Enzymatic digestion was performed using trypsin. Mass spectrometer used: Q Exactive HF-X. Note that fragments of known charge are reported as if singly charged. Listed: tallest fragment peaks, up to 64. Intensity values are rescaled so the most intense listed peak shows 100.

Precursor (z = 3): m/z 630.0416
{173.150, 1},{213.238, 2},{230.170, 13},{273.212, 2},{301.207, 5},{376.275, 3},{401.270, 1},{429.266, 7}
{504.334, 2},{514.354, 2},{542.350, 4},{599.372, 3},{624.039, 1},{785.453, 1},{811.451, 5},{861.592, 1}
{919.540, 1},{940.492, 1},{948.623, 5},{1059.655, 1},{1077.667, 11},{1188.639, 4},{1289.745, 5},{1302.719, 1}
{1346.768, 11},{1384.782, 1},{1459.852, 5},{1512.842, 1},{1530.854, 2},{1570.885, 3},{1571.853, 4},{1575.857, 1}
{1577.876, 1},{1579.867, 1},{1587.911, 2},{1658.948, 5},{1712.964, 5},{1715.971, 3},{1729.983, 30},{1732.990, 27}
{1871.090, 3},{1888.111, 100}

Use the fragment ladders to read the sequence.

A neutral mass of 1887.103 Da follows from the precursor at m/z 630.0416 with charge 3+.

y series (read from the C-terminus; start 19.018, water plus a proton):
y1 376.275: +357.257 = K(+229.16)
y2 504.334: +128.059 = Q
y3 861.592: +357.258 = K(+229.16)
y4 948.623: +87.031 = S
y5 1077.667: +129.044 = E
y7 1289.745: +212.078 = perhaps D + P (order unknown)
y8 1346.768: +57.023 = G
y9 1459.852: +113.084 = L/I
y10 1587.911: +128.059 = Q
What is left from the last y ion to MH+: 300.20 = A with the terminal +229.16

b ladder from the N-terminus, baseline proton = 1.007:
b1 301.207: +300.200 = A with the terminal +229.16
b2 429.266: +128.059 = Q
b3 542.350: +113.084 = L/I
b4 599.372: +57.022 = G
b6 811.451: +212.079 = perhaps D + P (order unknown)
b7 940.492: +129.041 = E
b9 1384.782: +444.290 = perhaps K(+229.16) + S (order unknown)
b10 1512.842: +128.060 = Q
From the final b ion to the full peptide (MH+, water subtracted): 357.26 = K(+229.16)

Result: [+229.1629]-AQLG(212.079 Da)ESK[+229.1629]QK[+229.1629], incomplete where a mass is shown. I and L are not distinguished.

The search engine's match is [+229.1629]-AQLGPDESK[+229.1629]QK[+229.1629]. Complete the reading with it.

212.079 = PD (calculated 212.080)
Peptide mass: 1887.103 Da (calculated).

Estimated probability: 0.99
Ion assignments: y1 +K[+229.1629] at 376.275 | y2 +Q at 504.334 | y3 +K[+229.1629] at 861.592 | y4 +S at 948.623 | y5 +E at 1077.667 | y7 +PD at 1289.745 | y8 +G at 1346.768 | y9 +L at 1459.852 | y10 +Q at 1587.911 | b1 +[+229.1629]-A at 301.207 | b2 +Q at 429.266 | b3 +L at 542.350 | b4 +G at 599.372 | b6 +PD at 811.451 | b7 +E at 940.492 | b9 +SK[+229.1629] at 1384.782 | b10 +Q at 1512.842 | y5-H2O at 1059.655 | y10-NH3 at 1570.885 | y10-H2O++ at 785.453 | a1 at 273.212 | a2 at 401.270 | a3 at 514.354 | parent-H2O+++ at 624.039 | parent at 1888.111 | whole tag at 230.170